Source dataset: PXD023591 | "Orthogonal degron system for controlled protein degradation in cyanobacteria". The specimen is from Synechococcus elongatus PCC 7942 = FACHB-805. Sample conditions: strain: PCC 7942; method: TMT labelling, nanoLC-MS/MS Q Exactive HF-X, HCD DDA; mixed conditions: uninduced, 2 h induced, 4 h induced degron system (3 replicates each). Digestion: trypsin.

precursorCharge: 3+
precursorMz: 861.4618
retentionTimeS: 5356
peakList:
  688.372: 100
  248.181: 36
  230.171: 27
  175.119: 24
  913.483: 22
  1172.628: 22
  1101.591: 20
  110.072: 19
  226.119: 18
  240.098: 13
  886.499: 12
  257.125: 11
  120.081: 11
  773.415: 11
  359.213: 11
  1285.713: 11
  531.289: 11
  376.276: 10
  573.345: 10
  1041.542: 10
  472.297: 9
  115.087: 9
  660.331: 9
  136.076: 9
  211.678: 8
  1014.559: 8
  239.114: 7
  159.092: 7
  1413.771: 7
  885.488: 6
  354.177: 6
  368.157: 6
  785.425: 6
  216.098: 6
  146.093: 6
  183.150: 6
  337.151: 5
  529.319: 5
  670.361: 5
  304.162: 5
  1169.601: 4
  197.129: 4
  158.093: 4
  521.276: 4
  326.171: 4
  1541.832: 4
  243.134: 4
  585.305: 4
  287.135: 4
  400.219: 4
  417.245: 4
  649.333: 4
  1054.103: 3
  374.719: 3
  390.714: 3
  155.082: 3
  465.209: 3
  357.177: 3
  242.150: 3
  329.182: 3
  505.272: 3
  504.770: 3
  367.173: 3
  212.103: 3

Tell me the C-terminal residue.
Arginine, written R.

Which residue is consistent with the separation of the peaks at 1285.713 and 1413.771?
That is a gap of 128.058, so it matches glutamine (Q) (residue mass 128.059).

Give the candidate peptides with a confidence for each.
[TMT6plex]-EITDPQQQQLASQLLENLER
Posterior probability: 99%

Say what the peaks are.
  158.093 y1-NH3
  175.119 y1
  216.098 SQ internal
  226.119 PQ internal
  230.171 whole tag
  242.150 QL internal
  243.134 LE internal
  257.125 QQ internal
  287.135 y2-NH3
  304.162 y2
  329.182 SQL internal
  354.177 PQQ internal
  357.177 LEN internal
  359.213 b1
  400.219 y3-NH3
  417.245 y3
  472.297 b2
  531.289 y4
  573.345 b3
  660.331 y5
  670.361 b4-H2O
  688.372 b4
  773.415 y6
  785.425 b5
  885.488 a6
  886.499 y7
  913.483 b6
  1014.559 y8
  1041.542 b7
  1101.591 y9
  1169.601 b8
  1172.628 y10
  1285.713 y11
  1413.771 y12
  1541.832 y13

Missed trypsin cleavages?
The peptide contains none.